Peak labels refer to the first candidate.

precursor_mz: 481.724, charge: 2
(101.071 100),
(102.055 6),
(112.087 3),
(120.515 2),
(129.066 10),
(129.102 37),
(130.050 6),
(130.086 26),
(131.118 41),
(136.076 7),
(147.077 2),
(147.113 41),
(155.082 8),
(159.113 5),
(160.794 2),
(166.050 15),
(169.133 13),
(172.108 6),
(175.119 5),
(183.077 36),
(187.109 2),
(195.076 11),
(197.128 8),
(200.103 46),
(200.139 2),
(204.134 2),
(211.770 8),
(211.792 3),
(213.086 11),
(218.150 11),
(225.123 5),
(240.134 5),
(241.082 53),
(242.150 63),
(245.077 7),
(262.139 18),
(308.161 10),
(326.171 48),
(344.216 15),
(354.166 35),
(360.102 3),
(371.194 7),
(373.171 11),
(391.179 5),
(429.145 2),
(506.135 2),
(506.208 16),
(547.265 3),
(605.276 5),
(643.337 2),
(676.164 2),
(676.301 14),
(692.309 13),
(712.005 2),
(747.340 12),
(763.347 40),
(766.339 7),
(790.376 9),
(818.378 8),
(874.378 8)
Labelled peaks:
* 147.11 = y1
* 262.14 = y2
* 391.18 = y3
* 506.21 = y4
* 605.28 = y5
* 692.31 = y6
* 763.35 = y7
* 200.10 = b2
* 129.10 = y1-H2O
* 130.09 = y1-NH3
* 373.17 = y3-H2O
* 874.38 = y8-NH3
* 183.08 = b2-NH3
* 172.11 = a2
* 360.10 = DED internal
* 101.07 = Q immonium
* 102.06 = E immonium
Candidates, best first: {"AQASVDEDK": "99%"}
Modifications: none | Elemental formula: C38H63N11O18 | Theoretical neutral mass: 961.4353 Da | Cleavages seen: 7 of 8 | Protein: Signal recognition particle protein (ffh, P37105) | Residues: 308-316 | Species: Bacillus subtilis | Order taken from the database: A1-Q2

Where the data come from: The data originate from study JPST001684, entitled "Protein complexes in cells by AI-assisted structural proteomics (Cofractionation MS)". The sample derives from Bacillus subtilis subsp. subtilis str. 168. Experimental condition: strain: 168. The protease used was trypsin. The data come from Q Exactive.